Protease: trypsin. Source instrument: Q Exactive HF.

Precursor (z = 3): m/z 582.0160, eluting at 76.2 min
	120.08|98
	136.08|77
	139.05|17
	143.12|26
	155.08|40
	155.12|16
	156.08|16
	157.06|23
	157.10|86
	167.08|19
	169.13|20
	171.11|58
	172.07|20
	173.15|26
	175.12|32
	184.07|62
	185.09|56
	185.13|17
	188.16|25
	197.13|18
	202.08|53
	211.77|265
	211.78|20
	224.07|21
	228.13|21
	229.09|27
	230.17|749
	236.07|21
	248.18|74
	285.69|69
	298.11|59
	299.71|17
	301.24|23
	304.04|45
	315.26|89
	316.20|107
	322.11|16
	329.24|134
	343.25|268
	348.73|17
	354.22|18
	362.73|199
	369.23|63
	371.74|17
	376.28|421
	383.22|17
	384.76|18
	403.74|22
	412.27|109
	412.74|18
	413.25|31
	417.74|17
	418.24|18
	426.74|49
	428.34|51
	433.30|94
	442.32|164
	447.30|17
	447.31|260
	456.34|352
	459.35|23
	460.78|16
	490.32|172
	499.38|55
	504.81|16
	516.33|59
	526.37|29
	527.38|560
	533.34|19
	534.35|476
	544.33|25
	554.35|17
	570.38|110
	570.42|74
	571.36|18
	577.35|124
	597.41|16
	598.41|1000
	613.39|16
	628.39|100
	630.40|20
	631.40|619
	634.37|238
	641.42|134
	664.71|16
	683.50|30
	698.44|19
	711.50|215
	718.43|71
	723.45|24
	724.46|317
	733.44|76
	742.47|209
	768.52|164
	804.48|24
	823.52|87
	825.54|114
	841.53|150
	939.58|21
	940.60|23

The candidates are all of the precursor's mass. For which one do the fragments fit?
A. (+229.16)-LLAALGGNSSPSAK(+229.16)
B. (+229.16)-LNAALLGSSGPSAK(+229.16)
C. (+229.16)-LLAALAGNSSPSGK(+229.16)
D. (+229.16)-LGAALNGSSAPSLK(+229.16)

A; (+229.16)-LLAALGGNSSPSAK(+229.16). How many b and y ions match? 14 for A, 7 for B, 7 for C and 2 for D.

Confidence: 99%
Fragment annotation: y1 = 376.28 | y2 = 447.31 | y3 = 534.35 | y4 = 631.40 | y4²⁺ = 316.20 | y5 = 718.43 | b1 = 343.25 | b2 = 456.34 | b3 = 527.38 | b4 = 598.41 | b5 = 711.50 | b6 = 768.52 | b7 = 825.54 | b8 = 939.58 | y3-H2O = 516.33 | y4-H2O = 613.39 | a1 = 315.26 | a2 = 428.34 | a3 = 499.38 | a4 = 570.42 | a5 = 683.50 | int LG-CO = 143.12 | int SP-CO = 157.10 | int SP-H2O = 167.08 | int LG = 171.11 | int GN = 172.07 | int NS-H2O = 184.07 | int SP = 185.09 | int LA = 185.13 | int NS = 202.08 | int LGG = 228.13 | int GGN = 229.09 | whole tag = 230.17